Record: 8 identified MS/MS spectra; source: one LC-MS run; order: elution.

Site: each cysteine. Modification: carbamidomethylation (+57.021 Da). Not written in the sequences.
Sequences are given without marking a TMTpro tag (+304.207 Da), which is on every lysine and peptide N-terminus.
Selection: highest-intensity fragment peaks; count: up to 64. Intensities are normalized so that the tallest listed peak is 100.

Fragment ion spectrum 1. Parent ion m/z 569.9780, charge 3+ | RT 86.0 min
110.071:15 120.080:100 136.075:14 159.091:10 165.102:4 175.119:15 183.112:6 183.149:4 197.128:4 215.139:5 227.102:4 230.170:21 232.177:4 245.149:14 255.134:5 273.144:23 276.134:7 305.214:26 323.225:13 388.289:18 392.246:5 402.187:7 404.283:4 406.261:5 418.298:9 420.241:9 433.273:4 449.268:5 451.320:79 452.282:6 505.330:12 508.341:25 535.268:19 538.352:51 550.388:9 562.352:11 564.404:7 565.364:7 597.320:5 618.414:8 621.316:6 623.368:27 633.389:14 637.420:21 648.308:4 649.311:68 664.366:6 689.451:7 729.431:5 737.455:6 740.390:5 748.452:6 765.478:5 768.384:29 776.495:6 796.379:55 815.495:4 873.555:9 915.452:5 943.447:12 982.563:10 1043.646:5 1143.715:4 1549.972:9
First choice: DDNFFQVSK - secure, 99%
Monoisotopic mass: 1706.9125 Da
Protein: Riboflavin kinase (Rfk, Q8CFV9)
Precursor neutral mass: 1706.912 Da
Fragment annotation:
110.071 15 ?
120.080 100 imm F
136.075 14 ?
159.091 10 ?
165.102 4 ?
175.119 15 ?
183.112 6 ?
183.149 4 ?
197.128 4 ?
215.139 5 ?
227.102 4 ?
230.170 21 ?
232.177 4 ?
245.149 14 ?
255.134 5 ?
273.144 23 ?
276.134 7 FQ internal
305.214 26 tag ion
323.225 13 ?
388.289 18 ?
392.246 5 a1+
402.187 7 ?
404.283 4 ?
406.261 5 ?
418.298 9 ?
420.241 9 b1+
433.273 4 ?
449.268 5 ?
451.320 79 y1+
452.282 6 ?
505.330 12 ?
508.341 25 ?
535.268 19 b2+
538.352 51 y2+
550.388 9 ?
562.352 11 ?
564.404 7 ?
565.364 7 ?
597.320 5 ?
618.414 8 ?
621.316 6 a3+
623.368 27 ?
633.389 14 ?
637.420 21 y3+
648.308 4 ?
649.311 68 b3+
664.366 6 ?
689.451 7 ?
729.431 5 ?
737.455 6 ?
740.390 5 ?
748.452 6 y4-NH3+
765.478 5 y4+
768.384 29 a4+
776.495 6 ?
796.379 55 b4+
815.495 4 ?
873.555 9 ?
915.452 5 a5+
943.447 12 b5+
982.563 10 ?
1043.646 5 ?
1143.715 4 ?
1549.972 9 ?

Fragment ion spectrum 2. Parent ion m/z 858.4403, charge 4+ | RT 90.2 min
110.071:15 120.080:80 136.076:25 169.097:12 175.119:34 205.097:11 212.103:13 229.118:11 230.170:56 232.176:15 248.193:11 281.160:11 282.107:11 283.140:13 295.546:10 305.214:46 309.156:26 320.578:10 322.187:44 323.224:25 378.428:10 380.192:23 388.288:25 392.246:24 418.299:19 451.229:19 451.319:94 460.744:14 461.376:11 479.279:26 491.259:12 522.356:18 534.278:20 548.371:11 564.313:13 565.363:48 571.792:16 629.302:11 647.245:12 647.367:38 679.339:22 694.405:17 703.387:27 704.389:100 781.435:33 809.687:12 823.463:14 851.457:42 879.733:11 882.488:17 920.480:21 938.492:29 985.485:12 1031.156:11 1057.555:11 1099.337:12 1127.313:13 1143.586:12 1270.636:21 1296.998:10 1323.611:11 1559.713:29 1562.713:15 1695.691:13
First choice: SSPAGFSFGAGVNNPPNAAIDTTATSENK - probable, 90%
Monoisotopic mass: 3429.7298 Da
Protein: Nuclear pore complex protein Nup153 (Nup153, E9Q3G8)
Precursor neutral mass: 3429.732 Da
Fragment annotation:
110.071 15 ?
120.080 80 imm F
136.076 25 ?
169.097 12 PA internal
175.119 34 ?
205.097 11 GF internal
212.103 13 NP internal
229.118 11 ID internal
230.170 56 ?
232.176 15 ?
248.193 11 ?
281.160 11 ?
282.107 11 ?
283.140 13 PNA internal
295.546 10 ?
305.214 46 tag ion
309.156 26 NPP internal
320.578 10 ?
322.187 44 ?
323.224 25 ?
378.428 10 ?
380.192 23 PPNA internal
388.288 25 ?
392.246 24 b1+
418.299 19 ?
451.229 19 PPNAA internal
451.319 94 y1+
460.744 14 ?
461.376 11 ?
479.279 26 b2+
491.259 12 ?
522.356 18 ?
534.278 20 ?
548.371 11 ?
564.313 13 PPNAAI internal
565.363 48 y2+
571.792 16 ?
629.302 11 ?
647.245 12 ?
647.367 38 b4+
679.339 22 ?
694.405 17 y3+
703.387 27 ?
704.389 100 b5+
781.435 33 y4+
809.687 12 ?
823.463 14 a6+
851.457 42 b6+
879.733 11 ?
882.488 17 y5+
920.480 21 b7-H2O+
938.492 29 b7+
985.485 12 ?
1031.156 11 ?
1057.555 11 ?
1099.337 12 ?
1127.313 13 ?
1143.586 12 ?
1270.636 21 b11+
1296.998 10 ?
1323.611 11 ?
1559.713 29 ?
1562.713 15 ?
1695.691 13 ?

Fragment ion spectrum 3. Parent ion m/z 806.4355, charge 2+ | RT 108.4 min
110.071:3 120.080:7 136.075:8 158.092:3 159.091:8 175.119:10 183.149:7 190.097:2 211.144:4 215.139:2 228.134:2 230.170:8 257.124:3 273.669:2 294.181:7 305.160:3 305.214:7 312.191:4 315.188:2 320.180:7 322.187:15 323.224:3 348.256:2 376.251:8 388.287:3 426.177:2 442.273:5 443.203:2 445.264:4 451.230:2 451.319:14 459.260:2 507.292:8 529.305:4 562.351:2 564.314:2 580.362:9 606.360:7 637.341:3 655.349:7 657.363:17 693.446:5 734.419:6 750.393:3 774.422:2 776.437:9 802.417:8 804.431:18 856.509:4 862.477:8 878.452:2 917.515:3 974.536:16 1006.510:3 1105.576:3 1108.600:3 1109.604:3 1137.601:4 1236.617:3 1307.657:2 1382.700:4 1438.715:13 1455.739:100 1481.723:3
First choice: AMVQQWLEFR - secure, 99%
Monoisotopic mass: 1610.8564 Da
Protein: Eukaryotic translation elongation factor 1 epsilon-1 (Eef1e1, Q9D1M4)
Precursor neutral mass: 1610.856 Da
Fragment annotation:
110.071 3 ?
120.080 7 imm F
136.075 8 ?
158.092 3 y1-NH3+
159.091 8 imm W
175.119 10 y1+
183.149 7 ?
190.097 2 ?
211.144 4 ?
215.139 2 ?
228.134 2 ?
230.170 8 ?
257.124 3 ?
273.669 2 ?
294.181 7 ?
305.160 3 y2-NH3+
305.214 7 tag ion
312.191 4 ?
315.188 2 ?
320.180 7 ?
322.187 15 y2+
323.224 3 ?
348.256 2 a1+
376.251 8 b1+
388.287 3 ?
426.177 2 ?
442.273 5 ?
443.203 2 QQW internal
445.264 4 ?
451.230 2 y3+
451.319 14 ?
459.260 2 ?
507.292 8 b2+
529.305 4 ?
562.351 2 ?
564.314 2 y4+
580.362 9 ?
606.360 7 b3+
637.341 3 ?
655.349 7 ?
657.363 17 ?
693.446 5 ?
734.419 6 b4+
750.393 3 y5+
774.422 2 ?
776.437 9 ?
802.417 8 ?
804.431 18 ?
856.509 4 ?
862.477 8 b5+
878.452 2 y6+
917.515 3 ?
974.536 16 ?
1006.510 3 y7+
1105.576 3 y8+
1108.600 3 ?
1109.604 3 ?
1137.601 4 ?
1236.617 3 y9+
1307.657 2 ?
1382.700 4 ?
1438.715 13 ?
1455.739 100 ?
1481.723 3 ?

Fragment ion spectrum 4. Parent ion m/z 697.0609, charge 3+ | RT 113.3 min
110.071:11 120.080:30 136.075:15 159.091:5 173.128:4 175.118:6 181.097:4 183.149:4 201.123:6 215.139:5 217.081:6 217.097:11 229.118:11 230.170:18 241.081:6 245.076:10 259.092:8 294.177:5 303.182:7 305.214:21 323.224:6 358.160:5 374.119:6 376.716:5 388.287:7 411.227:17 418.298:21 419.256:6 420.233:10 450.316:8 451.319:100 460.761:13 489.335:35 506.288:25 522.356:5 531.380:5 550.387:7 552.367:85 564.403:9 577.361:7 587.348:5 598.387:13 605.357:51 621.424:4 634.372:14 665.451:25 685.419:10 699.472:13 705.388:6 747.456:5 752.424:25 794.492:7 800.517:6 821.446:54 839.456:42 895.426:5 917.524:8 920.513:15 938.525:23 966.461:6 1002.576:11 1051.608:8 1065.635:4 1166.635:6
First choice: NSVFSVLDEEITK - secure, 99%
Monoisotopic mass: 2088.1600 Da
Protein: Microtubule-actin cross-linking factor 1, isoforms 1/2/3/4 (Macf1, Q9QXZ0)
Precursor neutral mass: 2088.161 Da
Fragment annotation:
110.071 11 ?
120.080 30 imm F
136.075 15 ?
159.091 5 ?
173.128 4 ?
175.118 6 ?
181.097 4 ?
183.149 4 ?
201.123 6 LD-CO internal
215.139 5 IT internal
217.081 6 DE-CO internal
217.097 11 ?
229.118 11 LD internal
230.170 18 ?
241.081 6 EE-H2O internal
245.076 10 DE internal
259.092 8 EE internal
294.177 5 ?
303.182 7 ?
305.214 21 tag ion
323.224 6 ?
358.160 5 LDE internal
374.119 6 DEE internal
376.716 5 ?
388.287 7 ?
411.227 17 ?
418.298 21 ?
419.256 6 b1+
420.233 10 ?
450.316 8 ?
451.319 100 y1+
460.761 13 ?
489.335 35 ?
506.288 25 b2+
522.356 5 ?
531.380 5 ?
550.387 7 ?
552.367 85 y2+
564.403 9 ?
577.361 7 a3+
587.348 5 b3-H2O+
598.387 13 ?
605.357 51 b3+
621.424 4 ?
634.372 14 ?
665.451 25 y3+
685.419 10 ?
699.472 13 ?
705.388 6 ?
747.456 5 ?
752.424 25 b4+
794.492 7 y4+
800.517 6 ?
821.446 54 b5-H2O+
839.456 42 b5+
895.426 5 ?
917.524 8 ?
920.513 15 b6-H2O+
938.525 23 b6+
966.461 6 ?
1002.576 11 ?
1051.608 8 b7+
1065.635 4 ?
1166.635 6 b8+

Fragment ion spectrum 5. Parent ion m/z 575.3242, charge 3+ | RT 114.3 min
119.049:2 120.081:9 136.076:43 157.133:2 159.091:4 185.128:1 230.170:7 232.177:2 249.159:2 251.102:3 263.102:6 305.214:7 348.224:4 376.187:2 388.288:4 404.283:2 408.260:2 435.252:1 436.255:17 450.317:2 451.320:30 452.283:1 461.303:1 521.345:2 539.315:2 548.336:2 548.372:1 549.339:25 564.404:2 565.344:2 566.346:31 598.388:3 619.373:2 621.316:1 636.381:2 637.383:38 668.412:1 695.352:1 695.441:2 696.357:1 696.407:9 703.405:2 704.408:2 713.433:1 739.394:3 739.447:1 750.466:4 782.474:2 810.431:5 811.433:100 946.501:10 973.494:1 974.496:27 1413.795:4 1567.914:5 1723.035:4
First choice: MLFDYLADK - secure, 99%
Monoisotopic mass: 1722.9512 Da
Protein: Eukaryotic translation initiation factor 3 subunit E (Eif3e, P60229)
Precursor neutral mass: 1722.951 Da
Fragment annotation:
119.049 2 ?
120.081 9 imm F
136.076 43 imm Y
157.133 2 LA-CO internal
159.091 4 ?
185.128 1 LA internal
230.170 7 ?
232.177 2 ?
249.159 2 ?
251.102 3 ?
263.102 6 FD internal
305.214 7 tag ion
348.224 4 ?
376.187 2 LFD internal
388.288 4 ?
404.283 2 ?
408.260 2 a1+
435.252 1 ?
436.255 17 b1+
450.317 2 ?
451.320 30 y1+
452.283 1 ?
461.303 1 ?
521.345 2 a2+
539.315 2 ?
548.336 2 y2-H2O+
548.372 1 ?
549.339 25 b2+
564.404 2 ?
565.344 2 ?
566.346 31 y2+
598.388 3 ?
619.373 2 y3-H2O+
621.316 1 ?
636.381 2 ?
637.383 38 y3+
668.412 1 a3+
695.352 1 ?
695.441 2 ?
696.357 1 ?
696.407 9 b3+
703.405 2 ?
704.408 2 ?
713.433 1 ?
739.394 3 ?
739.447 1 ?
750.466 4 y4+
782.474 2 ?
810.431 5 ?
811.433 100 b4+
946.501 10 a5+
973.494 1 ?
974.496 27 b5+
1413.795 4 ?
1567.914 5 ?
1723.035 4 ?

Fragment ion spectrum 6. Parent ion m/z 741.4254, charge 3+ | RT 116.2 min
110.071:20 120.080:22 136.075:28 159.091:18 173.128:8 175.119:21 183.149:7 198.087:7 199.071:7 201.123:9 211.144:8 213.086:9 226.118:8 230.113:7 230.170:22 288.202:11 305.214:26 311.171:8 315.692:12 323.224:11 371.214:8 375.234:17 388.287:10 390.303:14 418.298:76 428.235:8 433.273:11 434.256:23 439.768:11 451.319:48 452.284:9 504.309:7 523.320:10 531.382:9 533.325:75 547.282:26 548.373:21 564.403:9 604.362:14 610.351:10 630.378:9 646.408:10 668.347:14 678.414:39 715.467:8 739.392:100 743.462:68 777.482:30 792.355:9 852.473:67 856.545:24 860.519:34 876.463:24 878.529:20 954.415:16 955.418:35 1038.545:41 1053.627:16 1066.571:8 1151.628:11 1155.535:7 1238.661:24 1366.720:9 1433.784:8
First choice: EVPLLQSLWLAHNEIR - secure, 99%
Monoisotopic mass: 2221.2544 Da
Protein: Immunoglobulin superfamily containing leucine-rich repeat protein (Islr, Q6GU68)
Precursor neutral mass: 2221.254 Da
Fragment annotation:
110.071 20 imm H
120.080 22 ?
136.075 28 ?
159.091 18 imm W
173.128 8 SL-CO internal
175.119 21 y1+
183.149 7 PL-CO internal
198.087 7 ?
199.071 7 ?
201.123 9 SL internal
211.144 8 PL internal
213.086 9 ?
226.118 8 ?
230.113 7 ?
230.170 22 ?
288.202 11 y2+
305.214 26 tag ion
311.171 8 ?
315.692 12 ?
323.224 11 ?
371.214 8 ?
375.234 17 ?
388.287 10 ?
390.303 14 ?
418.298 76 ?
428.235 8 ?
433.273 11 ?
434.256 23 b1+
439.768 11 ?
451.319 48 ?
452.284 9 PLLQ internal
504.309 7 ?
523.320 10 ?
531.382 9 ?
533.325 75 b2+
547.282 26 ?
548.373 21 ?
564.403 9 ?
604.362 14 ?
610.351 10 ?
630.378 9 b3+
646.408 10 ?
668.347 14 y5+
678.414 39 ?
715.467 8 a4+
739.392 100 ?
743.462 68 b4+
777.482 30 ?
792.355 9 ?
852.473 67 y7+
856.545 24 b5+
860.519 34 ?
876.463 24 ?
878.529 20 ?
954.415 16 ?
955.418 35 ?
1038.545 41 y8+
1053.627 16 b7-H2O+
1066.571 8 ?
1151.628 11 y9+
1155.535 7 ?
1238.661 24 y10+
1366.720 9 y11+
1433.784 8 ?
Probable co-eluting peptide: FASEIVDTVYEDGDSIR (3+), giving y3+ 375.23, b2+ 523.32, y5+ 547.28, b3+ 610.35, b4+ 739.39, y8+ 954.42, b7+ 1066.57

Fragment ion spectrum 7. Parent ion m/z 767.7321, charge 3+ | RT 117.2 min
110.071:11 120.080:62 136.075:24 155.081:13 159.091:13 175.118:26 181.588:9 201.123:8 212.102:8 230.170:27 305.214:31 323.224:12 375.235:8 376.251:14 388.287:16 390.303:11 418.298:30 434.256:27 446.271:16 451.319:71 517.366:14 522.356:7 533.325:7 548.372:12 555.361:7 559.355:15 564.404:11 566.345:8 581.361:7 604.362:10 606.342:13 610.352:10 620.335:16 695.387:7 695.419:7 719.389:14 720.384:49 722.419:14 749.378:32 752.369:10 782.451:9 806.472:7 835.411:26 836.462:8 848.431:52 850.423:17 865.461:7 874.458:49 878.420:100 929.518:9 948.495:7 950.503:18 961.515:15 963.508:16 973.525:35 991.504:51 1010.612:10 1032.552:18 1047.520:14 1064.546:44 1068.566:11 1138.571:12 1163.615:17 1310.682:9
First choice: EWEELFVNNNYLATVR - secure, 99%
Monoisotopic mass: 2300.1762 Da
Precursor neutral mass: 2300.174 Da
Fragment annotation:
110.071 11 ?
120.080 62 imm F
136.075 24 imm Y
155.081 13 ?
159.091 13 imm W
175.118 26 y1+
181.588 9 ?
201.123 8 TV internal
212.102 8 ?
230.170 27 ?
305.214 31 tag ion
323.224 12 ?
375.235 8 y3+
376.251 14 ?
388.287 16 ?
390.303 11 ?
418.298 30 ?
434.256 27 b1+
446.271 16 y4+
451.319 71 ?
517.366 14 ?
522.356 7 ?
533.325 7 ?
548.372 12 ?
555.361 7 ?
559.355 15 y5+
564.404 11 ?
566.345 8 ?
581.361 7 ?
604.362 10 ?
606.342 13 ?
610.352 10 ?
620.335 16 b2+
695.387 7 ?
695.419 7 ?
719.389 14 ?
720.384 49 ?
722.419 14 y6+
749.378 32 b3+
752.369 10 ?
782.451 9 ?
806.472 7 ?
835.411 26 ?
836.462 8 y7+
848.431 52 ?
850.423 17 a4+
865.461 7 ?
874.458 49 ?
878.420 100 b4+
929.518 9 ?
948.495 7 ?
950.503 18 y8+
961.515 15 ?
963.508 16 a5+
973.525 35 ?
991.504 51 b5+
1010.612 10 ?
1032.552 18 ?
1047.520 14 y9-NH3+
1064.546 44 y9+
1068.566 11 ?
1138.571 12 b6+
1163.615 17 y10+
1310.682 9 y11+

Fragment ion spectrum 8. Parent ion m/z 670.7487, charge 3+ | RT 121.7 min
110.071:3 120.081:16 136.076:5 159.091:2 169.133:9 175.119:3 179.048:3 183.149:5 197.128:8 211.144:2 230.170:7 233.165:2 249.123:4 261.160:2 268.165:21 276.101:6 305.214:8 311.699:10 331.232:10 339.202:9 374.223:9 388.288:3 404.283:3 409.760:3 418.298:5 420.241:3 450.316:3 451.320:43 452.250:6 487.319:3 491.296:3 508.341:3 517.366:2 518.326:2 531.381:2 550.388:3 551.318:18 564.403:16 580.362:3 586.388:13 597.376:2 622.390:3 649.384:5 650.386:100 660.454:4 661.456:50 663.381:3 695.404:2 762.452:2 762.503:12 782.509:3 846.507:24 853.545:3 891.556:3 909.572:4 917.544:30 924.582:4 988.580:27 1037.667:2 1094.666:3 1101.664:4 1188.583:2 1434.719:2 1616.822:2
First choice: M[Oxidation]VVPVAALFTPLK - secure, 99%
Monoisotopic mass: 2009.2244 Da
Protein: Protein transport protein Sec23A (Sec23a, Q01405)
Precursor neutral mass: 2009.224 Da
Fragment annotation:
110.071 3 ?
120.081 16 imm F
136.076 5 ?
159.091 2 ?
169.133 9 VP-CO internal
175.119 3 ?
179.048 3 ?
183.149 5 PL-CO internal
197.128 8 VP internal
211.144 2 PL internal
230.170 7 ?
233.165 2 LF-CO internal
249.123 4 FT internal
261.160 2 LF internal
268.165 21 PVA internal
276.101 6 ?
305.214 8 tag ion
311.699 10 ?
331.232 10 y3++
339.202 9 PVAA internal
374.223 9 ?
388.288 3 ?
404.283 3 ?
409.760 3 ?
418.298 5 ?
420.241 3 ?
450.316 3 ?
451.320 43 y1+
452.250 6 b1+
487.319 3 b2-CH4SO+
491.296 3 ?
508.341 3 ?
517.366 2 ?
518.326 2 ?
531.381 2 ?
550.388 3 ?
551.318 18 b2+
564.403 16 y2+
580.362 3 ?
586.388 13 b3-CH4SO+
597.376 2 ?
622.390 3 a3+
649.384 5 ?
650.386 100 b3+
660.454 4 ?
661.456 50 y3+
663.381 3 ?
695.404 2 ?
762.452 2 ?
762.503 12 y4+
782.509 3 b5-CH4SO+
846.507 24 b5+
853.545 3 b6-CH4SO+
891.556 3 y5-H2O+
909.572 4 y5+
917.544 30 b6+
924.582 4 b7-CH4SO+
988.580 27 b7+
1037.667 2 b8-CH4SO+
1094.666 3 ?
1101.664 4 b8+
1188.583 2 ?
1434.719 2 ?
1616.822 2 ?

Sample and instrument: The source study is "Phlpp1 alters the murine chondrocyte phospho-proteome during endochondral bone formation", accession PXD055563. The sample analysed here came from Mus musculus. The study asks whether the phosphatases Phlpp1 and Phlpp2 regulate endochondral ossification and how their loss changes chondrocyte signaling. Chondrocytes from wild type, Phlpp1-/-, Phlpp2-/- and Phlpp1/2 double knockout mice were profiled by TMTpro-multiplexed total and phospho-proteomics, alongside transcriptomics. Recorded for this sample: material: chondrocytes; extract: total protein (unenriched); fraction: 05. The proteins were cleaved with trypsin. Source instrument: Orbitrap Fusion Lumos.